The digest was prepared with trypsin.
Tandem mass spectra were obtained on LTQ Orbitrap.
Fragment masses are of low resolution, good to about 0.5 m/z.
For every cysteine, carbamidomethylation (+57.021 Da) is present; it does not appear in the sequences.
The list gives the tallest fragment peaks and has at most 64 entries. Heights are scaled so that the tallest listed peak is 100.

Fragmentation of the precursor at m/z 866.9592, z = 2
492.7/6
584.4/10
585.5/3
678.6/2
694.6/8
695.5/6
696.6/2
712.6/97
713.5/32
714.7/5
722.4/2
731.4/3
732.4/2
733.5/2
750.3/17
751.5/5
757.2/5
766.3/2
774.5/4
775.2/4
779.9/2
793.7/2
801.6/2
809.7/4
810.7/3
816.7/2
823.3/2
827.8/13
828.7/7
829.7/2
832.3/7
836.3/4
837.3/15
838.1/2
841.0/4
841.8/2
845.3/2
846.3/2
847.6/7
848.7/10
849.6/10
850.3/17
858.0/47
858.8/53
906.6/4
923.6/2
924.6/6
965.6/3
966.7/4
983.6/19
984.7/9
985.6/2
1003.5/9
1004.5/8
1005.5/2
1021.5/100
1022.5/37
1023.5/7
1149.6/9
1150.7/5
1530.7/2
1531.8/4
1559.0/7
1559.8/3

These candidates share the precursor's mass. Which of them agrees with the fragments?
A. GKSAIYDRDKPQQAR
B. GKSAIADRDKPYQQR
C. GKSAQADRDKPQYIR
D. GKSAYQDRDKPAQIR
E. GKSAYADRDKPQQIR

D
Looking at matched b and y ions, we get 5 for A, 5 for B, 5 for C, 14 for D and 6 for E.

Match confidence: 0.99
Annotated peaks: 584.4 is y5, 585.5 is y5 isotope, 694.6 is y6-H2O, 712.6 is y6, 713.5 is y6 isotope, 750.3 is b7, 774.5 is y13++, 827.8 is y7, 828.7 is y7 isotope, 858.0 is parent-H2O++, 858.8 is parent-NH3++, 906.6 is b8, 965.6 is y8-H2O, 966.7 is y8-NH3, 983.6 is y8, 984.7 is y8 isotope, 1003.5 is b9-H2O, 1021.5 is b9, 1022.5 is b9 isotope, 1149.6 is b10, 1150.7 is b10 isotope, 1559.0 is b14, 1559.8 is b14 isotope